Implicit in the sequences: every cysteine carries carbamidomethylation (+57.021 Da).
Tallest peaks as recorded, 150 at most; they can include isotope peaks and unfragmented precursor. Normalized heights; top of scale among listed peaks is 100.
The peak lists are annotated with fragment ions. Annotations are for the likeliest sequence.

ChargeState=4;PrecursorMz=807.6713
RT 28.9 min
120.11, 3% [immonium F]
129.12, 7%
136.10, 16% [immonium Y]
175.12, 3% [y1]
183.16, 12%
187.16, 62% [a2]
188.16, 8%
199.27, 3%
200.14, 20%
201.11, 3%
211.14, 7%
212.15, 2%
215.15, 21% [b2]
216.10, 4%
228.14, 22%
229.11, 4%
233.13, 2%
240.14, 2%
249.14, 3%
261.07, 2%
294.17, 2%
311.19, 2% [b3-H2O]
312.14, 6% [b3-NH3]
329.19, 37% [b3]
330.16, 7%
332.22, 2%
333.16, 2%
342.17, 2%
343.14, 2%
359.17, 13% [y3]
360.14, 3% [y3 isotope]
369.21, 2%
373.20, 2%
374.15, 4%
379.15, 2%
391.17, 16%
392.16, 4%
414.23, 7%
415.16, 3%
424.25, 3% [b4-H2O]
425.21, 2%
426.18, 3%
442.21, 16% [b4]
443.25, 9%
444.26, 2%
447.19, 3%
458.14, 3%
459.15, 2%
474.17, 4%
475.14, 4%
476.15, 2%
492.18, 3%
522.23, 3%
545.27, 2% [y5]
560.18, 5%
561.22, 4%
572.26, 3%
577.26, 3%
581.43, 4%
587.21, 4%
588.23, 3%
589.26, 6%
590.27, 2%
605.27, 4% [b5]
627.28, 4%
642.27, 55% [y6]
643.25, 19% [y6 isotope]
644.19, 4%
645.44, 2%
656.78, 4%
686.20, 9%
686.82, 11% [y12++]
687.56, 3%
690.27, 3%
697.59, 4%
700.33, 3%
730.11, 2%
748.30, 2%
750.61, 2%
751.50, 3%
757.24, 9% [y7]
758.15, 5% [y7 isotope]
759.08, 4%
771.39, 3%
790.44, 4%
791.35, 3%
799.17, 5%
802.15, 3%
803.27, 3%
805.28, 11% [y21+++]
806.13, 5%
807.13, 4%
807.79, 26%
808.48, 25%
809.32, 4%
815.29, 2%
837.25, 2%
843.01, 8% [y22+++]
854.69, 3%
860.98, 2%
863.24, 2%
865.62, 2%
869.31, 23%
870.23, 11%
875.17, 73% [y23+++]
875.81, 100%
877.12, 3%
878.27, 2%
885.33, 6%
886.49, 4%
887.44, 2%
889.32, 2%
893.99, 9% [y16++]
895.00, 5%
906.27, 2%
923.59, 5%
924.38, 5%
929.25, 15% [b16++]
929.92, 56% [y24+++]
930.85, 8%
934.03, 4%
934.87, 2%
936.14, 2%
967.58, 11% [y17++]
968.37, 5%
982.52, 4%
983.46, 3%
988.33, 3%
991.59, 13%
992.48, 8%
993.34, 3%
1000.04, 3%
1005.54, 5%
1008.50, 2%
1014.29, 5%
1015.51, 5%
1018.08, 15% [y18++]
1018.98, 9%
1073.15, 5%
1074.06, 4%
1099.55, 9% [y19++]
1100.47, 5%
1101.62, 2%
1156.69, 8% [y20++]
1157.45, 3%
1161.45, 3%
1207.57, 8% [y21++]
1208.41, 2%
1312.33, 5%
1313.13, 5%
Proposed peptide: TINLYPLTNYTFGTKEPLFEKDPSVPSR
Match confidence: 99%
PTMs: none
Error: +0.3 ppm
Intensity explained: 43%
Bond coverage: 17 of 27
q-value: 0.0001
From protein: Cleavage and polyadenylation specificity factor subunit 5 (Cpsf5, Q0E8G6)
Location: 46-73
Species: Drosophila melanogaster

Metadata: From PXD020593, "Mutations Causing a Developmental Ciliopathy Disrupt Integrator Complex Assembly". Species listed for the study: Drosophila melanogaster and Homo sapiens. Sample details: strain: S2. Cleavage enzyme: trypsin. MS used: Orbitrap Fusion. Fragment masses are of low resolution, good to about 0.5 m/z.